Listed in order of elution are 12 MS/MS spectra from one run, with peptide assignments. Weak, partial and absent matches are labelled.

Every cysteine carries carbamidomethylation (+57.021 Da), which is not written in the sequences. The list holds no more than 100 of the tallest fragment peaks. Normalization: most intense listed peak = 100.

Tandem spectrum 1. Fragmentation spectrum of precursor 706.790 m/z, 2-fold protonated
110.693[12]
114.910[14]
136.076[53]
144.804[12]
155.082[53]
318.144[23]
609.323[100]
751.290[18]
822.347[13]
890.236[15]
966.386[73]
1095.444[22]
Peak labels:
- 966.386: y8
- 136.076: immonium Y
- 155.082: b2
- 318.144: b3
- 1095.444: y9
- 751.290: y5
- 822.347: y6
Interpretation: PGYEGSACQCQR
Estimated confidence: 90%
Bonds covered: 5 of 11; Species: Mus musculus

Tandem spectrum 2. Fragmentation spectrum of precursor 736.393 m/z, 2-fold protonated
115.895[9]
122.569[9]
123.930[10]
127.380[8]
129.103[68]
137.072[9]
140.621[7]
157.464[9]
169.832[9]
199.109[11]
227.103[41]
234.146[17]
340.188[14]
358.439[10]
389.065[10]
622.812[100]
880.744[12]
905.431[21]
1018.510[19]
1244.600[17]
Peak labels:
- 622.812: y12^2
- 129.103: y1-18
- 227.103: internal-PE
- 905.431: y9
- 1018.510: y10
- 234.146: y2
- 1244.600: y12
- 340.188: internal-PEI
- 199.109: internal-PE-28
Interpretation: KVPEIGNN(+0.98)GTQVSK
Estimated confidence: 70%
Lower-ranked matches: KVPEIGN(+0.98)NGTQVSK (prob. 15%)
The fragments leave the site open.
Species: Mus musculus

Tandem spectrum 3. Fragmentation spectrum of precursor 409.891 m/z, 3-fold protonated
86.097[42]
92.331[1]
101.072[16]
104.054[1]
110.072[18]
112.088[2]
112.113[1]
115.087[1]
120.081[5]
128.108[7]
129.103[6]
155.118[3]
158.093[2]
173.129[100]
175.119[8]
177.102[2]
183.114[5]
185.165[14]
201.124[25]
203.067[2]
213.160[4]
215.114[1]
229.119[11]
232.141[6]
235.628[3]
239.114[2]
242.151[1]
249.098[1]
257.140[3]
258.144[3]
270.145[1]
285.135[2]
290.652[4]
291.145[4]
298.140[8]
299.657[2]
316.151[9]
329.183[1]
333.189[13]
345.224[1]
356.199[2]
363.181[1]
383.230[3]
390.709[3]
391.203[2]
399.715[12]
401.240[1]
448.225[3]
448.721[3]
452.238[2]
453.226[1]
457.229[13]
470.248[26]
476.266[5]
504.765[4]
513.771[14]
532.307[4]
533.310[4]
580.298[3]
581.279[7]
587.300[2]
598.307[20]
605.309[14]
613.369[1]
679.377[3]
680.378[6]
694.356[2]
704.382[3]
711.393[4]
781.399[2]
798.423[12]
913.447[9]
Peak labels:
- 173.129: a2
- 86.097: immonium L/I
- 470.248: y4
- 201.124: b2
- 598.307: y5
- 110.072: immonium H
- 101.072: immonium Q
- 513.771: y9^2
- 185.165: internal-VL-28
- 457.229: y8^2
- 333.189: y3
- 399.715: y7^2
- 798.423: y7
- 229.119: internal-LD
- 316.151: internal-LDS
- 913.447: y8
- 298.140: internal-LDS-18
- 175.119: y1
- 581.279: y5-17
- 232.141: y2
- 183.114: b2-18
- 711.393: y6
- 290.652: y5-18^2
- 213.160: internal-VL
- 504.765: y9-18^2
- 291.145: y5-17^2
- 580.298: y5-18
- 448.225: y8-18^2
- 390.709: y7-18^2
- 235.628: y4^2
- 112.088: immonium R-17
- 203.067: internal-DS
- 356.199: y6^2
- 158.093: y1-17
- 452.238: y4-18
- 299.657: y5^2
- 391.203: y7-17^2
- 239.114: internal-HT
- 781.399: y7-17
- 453.226: y4-17
- 242.151: internal-LQ
- 215.114: y2-17
- 329.183: internal-SLQ
Interpretation: TVLDSLQHTGR as its M+1 isotope
Estimated confidence: 99%
Bonds covered: 9 of 10

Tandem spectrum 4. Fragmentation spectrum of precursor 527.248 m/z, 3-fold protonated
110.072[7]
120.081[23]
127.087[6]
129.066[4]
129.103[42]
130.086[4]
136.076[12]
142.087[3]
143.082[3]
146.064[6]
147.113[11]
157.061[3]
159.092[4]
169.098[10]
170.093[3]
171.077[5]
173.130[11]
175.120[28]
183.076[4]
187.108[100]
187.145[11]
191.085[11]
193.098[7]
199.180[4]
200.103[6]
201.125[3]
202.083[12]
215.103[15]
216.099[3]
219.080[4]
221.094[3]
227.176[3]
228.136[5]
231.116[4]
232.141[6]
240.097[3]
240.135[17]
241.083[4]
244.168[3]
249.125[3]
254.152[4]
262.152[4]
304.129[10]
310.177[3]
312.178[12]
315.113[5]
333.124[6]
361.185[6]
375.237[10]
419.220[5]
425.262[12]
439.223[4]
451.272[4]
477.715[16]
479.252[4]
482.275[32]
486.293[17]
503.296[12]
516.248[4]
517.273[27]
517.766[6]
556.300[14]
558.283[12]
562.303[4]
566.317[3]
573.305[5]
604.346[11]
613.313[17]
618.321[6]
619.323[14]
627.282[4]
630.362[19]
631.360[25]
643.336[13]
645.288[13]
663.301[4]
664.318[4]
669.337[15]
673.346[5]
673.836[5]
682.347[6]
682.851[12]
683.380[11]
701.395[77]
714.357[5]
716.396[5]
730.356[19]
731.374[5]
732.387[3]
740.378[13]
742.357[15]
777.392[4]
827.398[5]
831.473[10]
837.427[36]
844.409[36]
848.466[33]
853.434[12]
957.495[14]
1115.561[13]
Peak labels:
- 844.409: y7
- 175.120: y1
- 556.300: y4
- 957.495: y8
- 643.336: y5
- 1115.561: y10
- 558.283: y10^2
- 312.178: y2
- 425.262: y3
- 191.085: a2
- 110.072: immonium H
- 333.124: b3
- 315.113: b3-18
- 479.252: y8^2
- 219.080: b2
Interpretation: MSNMGTLNSSMLHR as its M+1 isotope
Estimated confidence: 99%
Bonds covered: 10 of 13; Species: Mus musculus

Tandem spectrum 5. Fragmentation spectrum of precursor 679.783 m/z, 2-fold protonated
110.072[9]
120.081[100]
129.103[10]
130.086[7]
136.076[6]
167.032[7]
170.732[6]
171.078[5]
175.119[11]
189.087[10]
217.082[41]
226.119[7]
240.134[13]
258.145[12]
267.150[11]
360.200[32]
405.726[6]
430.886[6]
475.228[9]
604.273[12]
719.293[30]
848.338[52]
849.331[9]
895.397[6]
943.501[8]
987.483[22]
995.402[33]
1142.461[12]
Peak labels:
- 120.081: immonium F
- 848.338: y7
- 217.082: b2
- 995.402: y8
- 360.200: y3
- 719.293: y6
- 604.273: y5
- 1142.461: y9
- 175.119: y1
- 189.087: a2
- 475.228: y4
Interpretation: TDFFEDEN(+0.98)GQR
Estimated confidence: 99%
Bonds covered: 8 of 10; Species: Mus musculus

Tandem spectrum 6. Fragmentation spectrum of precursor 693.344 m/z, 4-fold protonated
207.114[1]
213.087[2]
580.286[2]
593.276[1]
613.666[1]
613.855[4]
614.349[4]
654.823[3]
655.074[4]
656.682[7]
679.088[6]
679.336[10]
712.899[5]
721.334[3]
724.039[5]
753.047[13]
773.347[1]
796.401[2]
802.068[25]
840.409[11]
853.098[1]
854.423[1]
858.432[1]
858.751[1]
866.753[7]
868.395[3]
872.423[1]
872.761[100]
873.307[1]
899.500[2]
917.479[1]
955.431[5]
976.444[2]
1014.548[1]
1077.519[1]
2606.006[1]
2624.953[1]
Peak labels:
- 872.761: y25^3
- 802.068: y23^3
- 753.047: y22^3
- 840.409: y24^3
- 679.336: y26^4 iso1
- 656.682: y19^3
- 679.088: y26^4
- 712.899: y15^2
- 724.039: y21^3
- 613.855: y13^2
- 655.074: y25^4 iso1
- 654.823: y25^4
- 213.087: internal-PD
- 613.666: y18^3
- 917.479: y10
Interpretation: GPPDFSSDEEREPTPVLGSGASVGR(+14.02)GR
Estimated confidence: 30%

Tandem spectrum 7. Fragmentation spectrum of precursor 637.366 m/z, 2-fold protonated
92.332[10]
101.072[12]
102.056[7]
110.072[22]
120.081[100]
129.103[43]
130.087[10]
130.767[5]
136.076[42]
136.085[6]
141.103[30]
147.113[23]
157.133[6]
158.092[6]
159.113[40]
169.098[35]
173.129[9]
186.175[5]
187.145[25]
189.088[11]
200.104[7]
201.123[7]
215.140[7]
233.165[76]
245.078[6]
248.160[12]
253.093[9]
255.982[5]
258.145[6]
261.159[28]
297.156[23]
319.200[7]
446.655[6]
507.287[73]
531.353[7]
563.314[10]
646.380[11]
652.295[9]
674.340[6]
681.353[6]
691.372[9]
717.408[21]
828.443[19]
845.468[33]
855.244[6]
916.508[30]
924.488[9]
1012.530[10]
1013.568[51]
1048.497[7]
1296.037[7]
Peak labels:
- 120.081: immonium F
- 233.165: a2
- 507.287: y10^2
- 1013.568: y10
- 129.103: y1-18
- 169.098: internal-PA
- 845.468: y8
- 916.508: y9
- 141.103: internal-PA-28
- 261.159: b2
- 297.156: internal-PAQ
- 147.113: y1
- 717.408: y7
- 828.443: y8-17
- 248.160: y2
- 101.072: immonium Q
- 646.380: y6
- 130.087: y1-17
- 200.104: internal-AQ
- 531.353: y5
- 319.200: y3
Interpretation: FLPAQADIVATK
Estimated confidence: 99%
Bonds covered: 9 of 11; Species: Mus musculus

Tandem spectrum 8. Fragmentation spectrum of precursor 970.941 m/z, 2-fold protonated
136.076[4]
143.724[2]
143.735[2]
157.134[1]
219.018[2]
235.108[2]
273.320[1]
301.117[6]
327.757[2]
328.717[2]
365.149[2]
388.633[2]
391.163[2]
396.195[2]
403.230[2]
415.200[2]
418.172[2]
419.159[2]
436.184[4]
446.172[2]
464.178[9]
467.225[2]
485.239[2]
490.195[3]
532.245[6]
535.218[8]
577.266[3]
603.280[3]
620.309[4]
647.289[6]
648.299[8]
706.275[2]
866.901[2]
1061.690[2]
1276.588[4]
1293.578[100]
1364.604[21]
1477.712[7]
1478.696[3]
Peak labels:
- 1293.578: y12
- 1364.604: y13
- 464.178: b5
- 648.299: b7
- 1477.712: y14
- 647.289: y12^2
- 136.076: immonium Y
- 436.184: a5
- 577.266: b6
- 235.108: internal-YA
- 403.230: y3
- 446.172: b5-18
Interpretation: GGDYALAPGSQSSEMSLRD
Estimated confidence: 60%

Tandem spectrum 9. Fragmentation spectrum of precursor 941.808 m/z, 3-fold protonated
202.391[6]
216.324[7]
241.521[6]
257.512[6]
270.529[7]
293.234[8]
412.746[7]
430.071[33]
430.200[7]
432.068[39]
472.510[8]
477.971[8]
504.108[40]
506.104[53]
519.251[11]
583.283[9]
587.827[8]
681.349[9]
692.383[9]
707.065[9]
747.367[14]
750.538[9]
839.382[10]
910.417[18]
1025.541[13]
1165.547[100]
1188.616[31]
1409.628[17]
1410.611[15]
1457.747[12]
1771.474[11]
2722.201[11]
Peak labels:
- 1165.547: y10
- 1188.616: b11
- 910.417: y7
- 1409.628: y12
- 747.367: y6
- 1025.541: b10
- 519.251: y4
- 583.283: y10^2
Interpretation: ALCLGKPADVYLIDEPSAYLDSEQR
Estimated confidence: 90%
Bonds covered: 7 of 24; Species: Mus musculus

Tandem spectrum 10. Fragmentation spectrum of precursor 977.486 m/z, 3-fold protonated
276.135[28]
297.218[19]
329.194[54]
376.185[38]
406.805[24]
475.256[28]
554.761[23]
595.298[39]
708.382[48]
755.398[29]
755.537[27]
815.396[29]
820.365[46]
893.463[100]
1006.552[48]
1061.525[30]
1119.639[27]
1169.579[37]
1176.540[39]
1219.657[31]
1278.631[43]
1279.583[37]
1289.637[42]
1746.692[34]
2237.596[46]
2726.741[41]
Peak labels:
- 893.463: b8
- 708.382: b6
- 1006.552: b9
- 820.365: y7
- 1289.637: y11
- 595.298: b5
- 1176.540: y10
- 376.185: y3
- 1061.525: y9
- 475.256: y4
- 1119.639: b10
Interpretation: HVQMVLGQLIDENYLDQLSEEVNDK as its M+1 isotope
Estimated confidence: 90%
Bonds covered: 11 of 24; Species: Mus musculus

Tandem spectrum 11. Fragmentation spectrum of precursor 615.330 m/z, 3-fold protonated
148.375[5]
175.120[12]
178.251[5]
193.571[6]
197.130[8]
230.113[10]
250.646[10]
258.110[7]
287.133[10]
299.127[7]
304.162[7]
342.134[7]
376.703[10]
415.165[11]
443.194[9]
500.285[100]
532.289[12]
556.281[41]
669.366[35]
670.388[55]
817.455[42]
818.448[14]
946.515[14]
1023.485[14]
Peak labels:
- 500.285: y4
- 670.388: y6
- 817.455: y7
- 556.281: b5
- 669.366: b6
- 946.515: y8
- 175.120: y1
- 250.646: y4^2
- 230.113: internal-TQ
- 287.133: y2-17
- 443.194: b4
- 197.130: internal-PV
- 258.110: internal-QE
- 304.162: y2
Interpretation: M(+15.99)ALE(-18.01)LLTQEFGIPVER
Estimated confidence: 85%
Bonds covered: 9 of 15; Species: Mus musculus

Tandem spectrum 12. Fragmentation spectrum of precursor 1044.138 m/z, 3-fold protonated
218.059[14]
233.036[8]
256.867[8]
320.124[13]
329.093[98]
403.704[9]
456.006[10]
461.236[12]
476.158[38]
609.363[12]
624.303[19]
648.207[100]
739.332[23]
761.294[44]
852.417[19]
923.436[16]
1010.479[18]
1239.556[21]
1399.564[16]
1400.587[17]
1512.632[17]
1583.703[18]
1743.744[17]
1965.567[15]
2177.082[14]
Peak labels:
- 648.207: b6
- 329.093: b3
- 761.294: b7
- 476.158: b4
- 739.332: y6
- 1239.556: y11
- 624.303: y5
- 852.417: y7
- 1010.479: y9
- 1583.703: y14
- 1743.744: y15
- 923.436: y8
- 1399.564: y12
- 218.059: b2
- 320.124: internal-FDG
- 461.236: y4
Interpretation: CGQ(-17.03)FDGLVELATICALCNDSALDYNEAK
Estimated confidence: 75%

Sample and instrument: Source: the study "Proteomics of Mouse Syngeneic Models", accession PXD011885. The sample derives from Mus musculus. Ten commonly used mouse syngeneic tumor models were characterised by proteomics, alongside genomics and transcriptomics, to compare them with human tumors for immuno-oncology model selection. Cells grown in vitro and tumors grown in immunocompetent strain-matched mice were split into membrane-enriched and soluble fractions. These runs are membrane fractions, one per model. The sample: strain: EL4; tumor type: T cell lymphoma; extract: membrane-enriched fraction. Protease used: trypsin. Instrument used: Q Exactive. Fragmentation used: HCD.